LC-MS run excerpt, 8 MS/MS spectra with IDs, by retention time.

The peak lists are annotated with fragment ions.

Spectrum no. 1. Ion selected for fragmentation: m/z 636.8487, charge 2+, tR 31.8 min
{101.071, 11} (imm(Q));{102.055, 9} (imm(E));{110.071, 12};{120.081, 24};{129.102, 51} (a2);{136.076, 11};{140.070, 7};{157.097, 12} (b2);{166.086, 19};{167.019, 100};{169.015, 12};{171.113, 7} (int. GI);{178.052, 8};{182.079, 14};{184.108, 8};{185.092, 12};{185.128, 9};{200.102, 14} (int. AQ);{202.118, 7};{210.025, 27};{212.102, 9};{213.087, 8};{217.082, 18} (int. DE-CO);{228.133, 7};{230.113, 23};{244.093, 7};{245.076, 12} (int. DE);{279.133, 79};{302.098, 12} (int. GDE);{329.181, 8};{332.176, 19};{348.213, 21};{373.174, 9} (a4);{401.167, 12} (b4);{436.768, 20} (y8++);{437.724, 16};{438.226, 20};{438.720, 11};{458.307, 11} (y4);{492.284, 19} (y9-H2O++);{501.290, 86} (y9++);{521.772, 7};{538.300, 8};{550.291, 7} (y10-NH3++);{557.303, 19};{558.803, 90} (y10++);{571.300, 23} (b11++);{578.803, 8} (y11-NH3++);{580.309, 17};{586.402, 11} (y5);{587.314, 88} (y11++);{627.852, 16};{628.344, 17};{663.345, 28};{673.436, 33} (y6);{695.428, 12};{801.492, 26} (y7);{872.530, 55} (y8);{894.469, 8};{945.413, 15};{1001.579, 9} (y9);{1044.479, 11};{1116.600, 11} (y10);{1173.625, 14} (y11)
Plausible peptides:
1. VGDEAQSKRGIL (prob. 99%)
Error: -0.4 ppm; Neutral mass: 1271.683 Da

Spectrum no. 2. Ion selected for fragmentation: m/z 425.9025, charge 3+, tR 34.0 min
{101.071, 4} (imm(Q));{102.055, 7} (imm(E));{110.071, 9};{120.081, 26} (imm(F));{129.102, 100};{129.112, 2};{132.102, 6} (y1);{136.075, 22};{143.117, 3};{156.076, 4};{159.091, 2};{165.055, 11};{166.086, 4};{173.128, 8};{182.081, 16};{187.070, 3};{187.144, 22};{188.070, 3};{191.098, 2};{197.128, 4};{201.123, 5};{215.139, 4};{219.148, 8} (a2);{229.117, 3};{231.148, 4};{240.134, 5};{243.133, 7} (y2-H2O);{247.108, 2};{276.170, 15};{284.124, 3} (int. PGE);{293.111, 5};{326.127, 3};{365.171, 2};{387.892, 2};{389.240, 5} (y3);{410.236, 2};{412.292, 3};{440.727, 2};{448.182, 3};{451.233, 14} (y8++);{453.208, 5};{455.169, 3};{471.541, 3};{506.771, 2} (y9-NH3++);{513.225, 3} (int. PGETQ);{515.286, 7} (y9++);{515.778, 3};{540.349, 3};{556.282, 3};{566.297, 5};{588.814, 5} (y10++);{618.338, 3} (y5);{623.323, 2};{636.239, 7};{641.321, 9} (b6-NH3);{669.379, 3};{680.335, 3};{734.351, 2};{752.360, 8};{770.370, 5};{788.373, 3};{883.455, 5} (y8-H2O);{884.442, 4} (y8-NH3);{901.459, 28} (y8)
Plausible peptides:
1. VFKPGETQKEL (prob. 99%)
Error: -1.1 ppm; Taxon: Homo sapiens; Neutral mass: 1274.686 Da

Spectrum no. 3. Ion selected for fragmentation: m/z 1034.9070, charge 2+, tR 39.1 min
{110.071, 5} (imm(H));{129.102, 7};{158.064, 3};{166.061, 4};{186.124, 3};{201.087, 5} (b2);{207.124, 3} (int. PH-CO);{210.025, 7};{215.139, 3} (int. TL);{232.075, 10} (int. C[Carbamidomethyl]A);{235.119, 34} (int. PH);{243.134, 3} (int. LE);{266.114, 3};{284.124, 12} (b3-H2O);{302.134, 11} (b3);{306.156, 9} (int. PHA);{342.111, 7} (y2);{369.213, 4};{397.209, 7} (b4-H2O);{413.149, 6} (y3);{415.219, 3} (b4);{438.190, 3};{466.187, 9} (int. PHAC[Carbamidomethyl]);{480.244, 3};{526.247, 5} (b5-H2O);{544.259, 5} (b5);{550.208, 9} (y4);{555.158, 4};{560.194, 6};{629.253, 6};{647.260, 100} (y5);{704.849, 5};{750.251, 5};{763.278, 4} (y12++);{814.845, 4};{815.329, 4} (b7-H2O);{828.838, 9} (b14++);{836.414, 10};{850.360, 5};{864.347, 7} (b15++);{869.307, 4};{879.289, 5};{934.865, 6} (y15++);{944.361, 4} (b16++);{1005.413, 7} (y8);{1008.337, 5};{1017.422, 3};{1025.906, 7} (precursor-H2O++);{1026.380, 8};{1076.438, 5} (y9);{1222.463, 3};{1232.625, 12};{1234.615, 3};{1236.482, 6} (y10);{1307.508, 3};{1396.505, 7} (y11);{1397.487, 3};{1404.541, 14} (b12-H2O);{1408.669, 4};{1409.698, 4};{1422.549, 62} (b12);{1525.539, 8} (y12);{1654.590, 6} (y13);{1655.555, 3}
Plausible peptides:
1. EATLEEC[Carbamidomethyl]C[Carbamidomethyl]AKDDPHAC[Carbamidomethyl]Y (prob. 99%)
Error: +1.1 ppm; Taxon: Bos taurus; Neutral mass: 2067.799 Da

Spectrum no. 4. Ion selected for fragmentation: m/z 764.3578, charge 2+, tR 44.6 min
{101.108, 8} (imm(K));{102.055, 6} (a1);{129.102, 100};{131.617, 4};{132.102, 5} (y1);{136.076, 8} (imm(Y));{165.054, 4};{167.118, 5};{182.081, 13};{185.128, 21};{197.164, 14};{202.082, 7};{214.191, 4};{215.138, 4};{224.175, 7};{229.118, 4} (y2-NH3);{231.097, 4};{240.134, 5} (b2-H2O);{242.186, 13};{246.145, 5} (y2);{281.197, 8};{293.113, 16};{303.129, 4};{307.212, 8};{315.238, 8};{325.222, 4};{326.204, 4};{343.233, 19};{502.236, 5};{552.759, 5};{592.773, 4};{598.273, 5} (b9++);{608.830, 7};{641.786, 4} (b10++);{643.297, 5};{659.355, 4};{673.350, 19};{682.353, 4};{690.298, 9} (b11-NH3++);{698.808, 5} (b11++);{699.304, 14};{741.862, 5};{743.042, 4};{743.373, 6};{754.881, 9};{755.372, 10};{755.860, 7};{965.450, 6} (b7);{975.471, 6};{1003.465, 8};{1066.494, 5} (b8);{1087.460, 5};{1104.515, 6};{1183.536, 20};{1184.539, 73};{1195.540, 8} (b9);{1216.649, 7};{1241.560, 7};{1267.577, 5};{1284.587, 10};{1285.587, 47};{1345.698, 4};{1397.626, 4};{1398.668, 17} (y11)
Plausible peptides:
1. EKYRDC[Carbamidomethyl]LTESNL (prob. 90%)
Error: -1.6 ppm; Taxon: Homo sapiens; Neutral mass: 1526.701 Da

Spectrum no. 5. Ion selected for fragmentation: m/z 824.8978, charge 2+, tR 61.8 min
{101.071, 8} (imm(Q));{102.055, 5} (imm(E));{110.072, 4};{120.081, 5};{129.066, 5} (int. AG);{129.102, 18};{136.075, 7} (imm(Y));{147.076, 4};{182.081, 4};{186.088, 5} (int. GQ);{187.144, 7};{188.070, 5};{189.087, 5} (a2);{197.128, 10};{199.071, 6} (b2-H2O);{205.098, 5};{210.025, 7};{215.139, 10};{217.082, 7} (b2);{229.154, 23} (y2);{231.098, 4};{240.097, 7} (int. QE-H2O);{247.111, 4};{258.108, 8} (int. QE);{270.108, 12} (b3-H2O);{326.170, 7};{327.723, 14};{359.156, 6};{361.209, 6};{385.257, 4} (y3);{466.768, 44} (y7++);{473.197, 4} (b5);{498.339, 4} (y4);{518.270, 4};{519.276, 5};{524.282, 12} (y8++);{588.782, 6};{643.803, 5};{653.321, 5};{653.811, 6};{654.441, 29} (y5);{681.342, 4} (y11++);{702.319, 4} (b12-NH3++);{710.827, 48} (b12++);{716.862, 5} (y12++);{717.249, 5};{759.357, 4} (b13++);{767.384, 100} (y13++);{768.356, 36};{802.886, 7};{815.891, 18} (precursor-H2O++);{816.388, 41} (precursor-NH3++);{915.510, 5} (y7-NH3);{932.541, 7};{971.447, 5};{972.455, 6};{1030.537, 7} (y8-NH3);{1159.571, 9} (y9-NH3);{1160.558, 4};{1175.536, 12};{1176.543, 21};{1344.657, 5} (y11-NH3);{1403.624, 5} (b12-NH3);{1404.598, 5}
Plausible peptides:
1. DTAGQEDYDRLRPL (prob. 99%)
Error: -2.6 ppm; Neutral mass: 1647.781 Da

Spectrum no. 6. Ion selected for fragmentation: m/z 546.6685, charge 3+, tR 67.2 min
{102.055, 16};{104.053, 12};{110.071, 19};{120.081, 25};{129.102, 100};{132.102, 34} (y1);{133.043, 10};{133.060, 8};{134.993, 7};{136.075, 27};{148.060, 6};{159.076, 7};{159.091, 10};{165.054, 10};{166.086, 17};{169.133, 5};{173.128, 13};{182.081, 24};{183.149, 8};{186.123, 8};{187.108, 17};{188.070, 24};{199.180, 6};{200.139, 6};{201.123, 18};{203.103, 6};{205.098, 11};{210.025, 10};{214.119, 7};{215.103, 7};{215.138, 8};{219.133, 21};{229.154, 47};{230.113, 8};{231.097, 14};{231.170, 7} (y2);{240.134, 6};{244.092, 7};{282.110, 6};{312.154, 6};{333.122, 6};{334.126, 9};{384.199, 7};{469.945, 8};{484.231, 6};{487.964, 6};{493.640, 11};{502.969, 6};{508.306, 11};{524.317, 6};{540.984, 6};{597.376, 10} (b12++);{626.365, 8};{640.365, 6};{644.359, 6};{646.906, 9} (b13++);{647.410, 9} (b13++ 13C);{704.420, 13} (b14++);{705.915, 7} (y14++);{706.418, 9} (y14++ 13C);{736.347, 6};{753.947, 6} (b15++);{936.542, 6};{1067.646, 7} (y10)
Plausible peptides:
1. KVGSAKPGLQKVVDVL (prob. 90%)
Error: -2.4 ppm; Taxon: Homo sapiens; Neutral mass: 1636.984 Da

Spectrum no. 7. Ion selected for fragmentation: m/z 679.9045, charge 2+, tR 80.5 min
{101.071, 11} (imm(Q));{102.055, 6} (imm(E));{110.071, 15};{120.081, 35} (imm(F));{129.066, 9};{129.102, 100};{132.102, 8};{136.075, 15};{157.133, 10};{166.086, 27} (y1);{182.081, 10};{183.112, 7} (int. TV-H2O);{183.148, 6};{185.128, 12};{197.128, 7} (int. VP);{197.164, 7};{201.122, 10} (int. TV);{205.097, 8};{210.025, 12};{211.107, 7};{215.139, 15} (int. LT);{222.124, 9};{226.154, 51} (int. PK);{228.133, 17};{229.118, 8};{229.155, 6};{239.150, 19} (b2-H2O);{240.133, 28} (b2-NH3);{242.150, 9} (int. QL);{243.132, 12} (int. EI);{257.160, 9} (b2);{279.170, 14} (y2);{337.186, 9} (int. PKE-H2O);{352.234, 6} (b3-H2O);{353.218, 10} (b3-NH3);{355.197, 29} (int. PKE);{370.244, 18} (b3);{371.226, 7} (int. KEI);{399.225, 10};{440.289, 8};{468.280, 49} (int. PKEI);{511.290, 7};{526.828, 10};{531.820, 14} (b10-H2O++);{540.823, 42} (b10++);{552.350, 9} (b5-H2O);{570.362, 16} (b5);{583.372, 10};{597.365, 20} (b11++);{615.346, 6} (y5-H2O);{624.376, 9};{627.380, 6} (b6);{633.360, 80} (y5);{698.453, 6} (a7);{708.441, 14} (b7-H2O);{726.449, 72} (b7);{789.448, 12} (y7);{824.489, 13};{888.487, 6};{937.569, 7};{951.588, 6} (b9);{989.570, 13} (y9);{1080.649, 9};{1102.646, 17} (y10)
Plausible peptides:
1. KQLTVGVPKEIF (prob. 99%)
Error: -1.8 ppm; Taxon: Homo sapiens; Neutral mass: 1357.794 Da

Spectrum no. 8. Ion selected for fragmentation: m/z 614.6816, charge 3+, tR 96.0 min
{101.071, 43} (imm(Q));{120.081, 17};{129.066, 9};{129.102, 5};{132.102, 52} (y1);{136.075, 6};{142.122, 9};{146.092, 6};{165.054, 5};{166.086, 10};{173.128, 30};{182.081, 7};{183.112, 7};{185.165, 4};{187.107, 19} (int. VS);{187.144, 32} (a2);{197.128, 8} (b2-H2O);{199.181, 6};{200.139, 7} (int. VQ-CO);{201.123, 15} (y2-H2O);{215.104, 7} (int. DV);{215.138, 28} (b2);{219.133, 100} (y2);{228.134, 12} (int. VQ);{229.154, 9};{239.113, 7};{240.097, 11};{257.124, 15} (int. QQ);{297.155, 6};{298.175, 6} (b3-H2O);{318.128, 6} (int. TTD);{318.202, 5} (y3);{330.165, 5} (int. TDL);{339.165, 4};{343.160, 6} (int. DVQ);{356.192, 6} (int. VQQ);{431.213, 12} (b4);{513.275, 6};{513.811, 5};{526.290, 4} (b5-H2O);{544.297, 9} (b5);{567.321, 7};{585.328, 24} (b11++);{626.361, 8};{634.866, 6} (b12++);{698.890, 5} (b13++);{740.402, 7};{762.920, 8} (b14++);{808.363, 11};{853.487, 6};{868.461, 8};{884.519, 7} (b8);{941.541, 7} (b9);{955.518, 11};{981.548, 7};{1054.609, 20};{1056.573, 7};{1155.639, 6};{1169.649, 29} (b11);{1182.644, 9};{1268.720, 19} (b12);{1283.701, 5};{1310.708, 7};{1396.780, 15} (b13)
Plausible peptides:
1. ITTDLLARGIDVQQVSL (prob. 99%)
Error: -1.5 ppm; Neutral mass: 1841.023 Da

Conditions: organism=Homo sapiens. The sample: material: prefrontal cortex, sarkosyl-insoluble filament extract; clinical group: FTLD-TDP type C; extract: sarkosyl-insoluble, chymotrypsin digest; fraction: 1. Digested with chymotrypsin. The fragmentation method was HCD, and the measurements were made on Q Exactive Plus.